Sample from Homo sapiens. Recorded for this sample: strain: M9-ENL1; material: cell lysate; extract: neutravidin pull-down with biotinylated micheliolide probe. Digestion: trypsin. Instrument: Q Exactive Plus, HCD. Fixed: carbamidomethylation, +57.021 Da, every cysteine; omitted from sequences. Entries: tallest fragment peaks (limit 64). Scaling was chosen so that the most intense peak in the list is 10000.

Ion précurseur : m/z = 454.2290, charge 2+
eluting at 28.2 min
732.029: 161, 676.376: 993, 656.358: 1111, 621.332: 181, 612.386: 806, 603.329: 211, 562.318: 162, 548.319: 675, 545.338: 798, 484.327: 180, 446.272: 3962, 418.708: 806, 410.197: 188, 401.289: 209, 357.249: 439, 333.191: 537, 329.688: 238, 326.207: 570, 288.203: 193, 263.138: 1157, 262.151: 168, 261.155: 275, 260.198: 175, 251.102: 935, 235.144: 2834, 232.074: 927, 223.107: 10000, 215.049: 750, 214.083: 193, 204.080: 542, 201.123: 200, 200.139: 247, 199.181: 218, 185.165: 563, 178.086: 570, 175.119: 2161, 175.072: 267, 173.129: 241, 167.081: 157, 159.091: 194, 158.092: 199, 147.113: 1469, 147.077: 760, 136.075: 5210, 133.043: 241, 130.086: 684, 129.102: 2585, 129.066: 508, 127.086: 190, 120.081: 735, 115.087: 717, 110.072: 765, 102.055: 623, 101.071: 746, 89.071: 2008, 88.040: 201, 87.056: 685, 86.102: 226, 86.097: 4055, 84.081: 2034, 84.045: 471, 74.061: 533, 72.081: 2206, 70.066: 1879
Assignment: ACQM(+15.99)LLR
Assignment confidence: 0.99
PTMs: oxidation on M4
Elemental formula: C36H66N12O11S2
Calculated monoisotopic mass: 906.4415 Da
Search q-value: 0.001
Source protein: Proto-oncogene vav (VAV1, P15498)
Position in protein: 531-537
Taxon: Homo sapiens
Observed mass: 906.443 Da
Order not fixed by the main ion series: none
Fragment annotation:
mz,ion
175.119,y1
288.203,y2
401.289,y3
548.319,y4
676.376,y5
418.708,y6^2
232.074,b2
158.092,y1-NH3
410.197,y6-NH3^2
204.080,a2
84.045,Imm-Q-NH3
86.097,Imm-L/I
101.071,Imm-Q
133.043,Imm-C(cam)